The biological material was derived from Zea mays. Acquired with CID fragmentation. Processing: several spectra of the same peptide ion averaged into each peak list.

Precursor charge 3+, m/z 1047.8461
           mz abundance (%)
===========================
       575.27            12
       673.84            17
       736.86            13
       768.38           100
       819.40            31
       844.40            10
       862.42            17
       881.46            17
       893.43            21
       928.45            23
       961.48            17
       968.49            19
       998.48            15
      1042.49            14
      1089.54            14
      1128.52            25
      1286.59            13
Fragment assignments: {"768.38": "y6", "881.46": "y7 +L", "968.49": "y8 +S", "1128.52": "y9 +C(+57.02)", "1286.59": "y11 +SA", "575.27": "b6", "862.42": "b9 +STV", "961.48": "b10 +V", "1089.54": "b12 +GA", "844.40": "b9-H2O"}
ID: FGAGEISTVVGASAVSGFFASAC(+57.02)SLPFDYVK
Estimated confidence: 90%
Alternatives: n/a
Mods: carbamidomethylation on C23 | Molecular formula: C144H213N33O44S | Share of listed intensity explained: 64% | Bonds covered: 9 of 30